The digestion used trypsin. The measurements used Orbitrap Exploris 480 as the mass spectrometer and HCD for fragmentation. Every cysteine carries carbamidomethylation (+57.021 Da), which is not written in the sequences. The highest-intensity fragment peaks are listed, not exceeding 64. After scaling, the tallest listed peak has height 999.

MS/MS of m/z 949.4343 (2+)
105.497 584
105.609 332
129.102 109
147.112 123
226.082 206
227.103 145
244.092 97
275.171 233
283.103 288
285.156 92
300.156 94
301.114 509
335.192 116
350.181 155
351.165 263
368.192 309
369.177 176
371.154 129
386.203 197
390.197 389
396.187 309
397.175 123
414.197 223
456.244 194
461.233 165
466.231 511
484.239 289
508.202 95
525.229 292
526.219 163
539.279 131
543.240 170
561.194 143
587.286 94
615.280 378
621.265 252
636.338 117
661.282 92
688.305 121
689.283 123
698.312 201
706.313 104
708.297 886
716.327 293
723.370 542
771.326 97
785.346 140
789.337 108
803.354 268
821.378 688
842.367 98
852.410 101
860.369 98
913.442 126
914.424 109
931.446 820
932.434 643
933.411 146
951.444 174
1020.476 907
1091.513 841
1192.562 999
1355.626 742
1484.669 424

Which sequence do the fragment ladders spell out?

The precursor has m/z 949.4343 and charge 2+, which gives a neutral mass of 1896.854 Da.

Series: y; read from: C-terminus; start: water plus a proton (19.018):
y1 147.112: +128.094 = K
y? 275.171: +128.059 = a mass that would fit Q, or A + G
y? 390.197: +115.026 = possibly D
y? 461.233: +71.036 = A
y? 621.265: +160.032 = C(+57.02)
y? 708.297: +87.032 = S
y? 821.378: +113.081 = L/I
y? 1020.476: +199.098 = a mass that would fit A + Q
y? 1091.513: +71.037 = A
y? 1192.562: +101.049 = T
y? 1355.626: +163.064 = Y
y? 1484.669: +129.043 = E
From: last y ion; to: whole peptide (MH+); difference: 413.19 = a gap, not read here

Reading the b ions from the N-terminus, with a proton (1.007) as the start:
b2 244.092: +243.085 = a mass that would fit D + Q, or E + N, or G + W
b3 301.114: +57.022 = G
b4 414.197: +113.083 = L/I
b5 543.240: +129.043 = E

Reading, N- to C-terminus: {243.085}GLEYTA{199.098}LSCA{115.026}{128.059}K (unresolved stretches are given as masses). Read L as L or I.

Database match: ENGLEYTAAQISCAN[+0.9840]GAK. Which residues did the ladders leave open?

- EN: calculated 243.086, observed 243.085
- AQ: calculated 199.096, observed 199.098
- N[+0.9840]: calculated 115.027, observed 115.026
- GA: calculated 128.059, observed 128.059
Its calculated mass is 1896.852 Da, and the precursor gives 1896.854.

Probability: 0.99
Matched peaks:
ion	m/z
y12	1192.562
y10	1020.476
y7	708.297
y11	1091.513
y13	1355.626
y8	821.378
b3	301.114
y14	1484.669
y4	390.197
b4-18	396.187
b5-18	525.229
b3-18	283.103
y6	621.265
y3	275.171
b4	414.197
b2-18	226.082
a4	386.203
b5	543.240
y5	461.233
b5-17	526.219
b4-17	397.175
y1	147.112
b6-17	689.283
y1-18	129.102
b7-18	789.337
b8-18	860.369
b2	244.092
internal GLE	300.156
internal NGL	285.156